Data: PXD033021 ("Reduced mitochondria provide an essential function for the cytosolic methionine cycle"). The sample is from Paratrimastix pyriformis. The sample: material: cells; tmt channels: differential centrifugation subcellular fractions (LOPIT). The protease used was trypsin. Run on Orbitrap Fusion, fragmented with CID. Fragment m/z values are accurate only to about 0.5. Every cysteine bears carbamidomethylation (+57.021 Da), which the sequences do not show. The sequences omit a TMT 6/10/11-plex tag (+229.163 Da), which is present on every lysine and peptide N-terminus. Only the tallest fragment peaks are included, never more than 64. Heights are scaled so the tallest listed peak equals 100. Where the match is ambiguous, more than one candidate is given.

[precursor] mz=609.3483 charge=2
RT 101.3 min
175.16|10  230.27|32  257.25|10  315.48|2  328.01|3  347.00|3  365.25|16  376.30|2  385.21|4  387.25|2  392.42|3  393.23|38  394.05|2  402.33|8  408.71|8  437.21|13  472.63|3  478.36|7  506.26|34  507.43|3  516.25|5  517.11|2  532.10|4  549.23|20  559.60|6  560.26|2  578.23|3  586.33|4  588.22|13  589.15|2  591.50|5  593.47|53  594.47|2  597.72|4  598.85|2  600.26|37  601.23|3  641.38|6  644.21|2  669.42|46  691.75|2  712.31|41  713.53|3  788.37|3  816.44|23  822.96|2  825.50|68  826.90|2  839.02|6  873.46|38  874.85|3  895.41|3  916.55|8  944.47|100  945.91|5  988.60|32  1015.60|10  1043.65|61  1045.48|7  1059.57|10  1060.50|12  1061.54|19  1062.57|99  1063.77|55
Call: YLYFGAVR
Certainty: secure
Formula: C57[13C]4H89N12[15N]O13
Calculated monoisotopic mass: 1216.6807 Da
Bonds covered: 7 of 7
Observed mass: 1216.682 Da
Order not shown by the fragments: none
Ion assignments:
175.16  y1
257.25  y2-NH3
365.25  a1
385.21  y4-NH3
393.23  b1
394.05  b1 iso1
402.33  y4
478.36  a2
506.26  b2
507.43  b2 iso1
549.23  y5
600.26  parent-H2O^2
641.38  a3
669.42  b3
712.31  y6
816.44  b4
825.50  y7
873.46  b5
916.55  a6
944.47  b6
1015.60  a7
1043.65  b7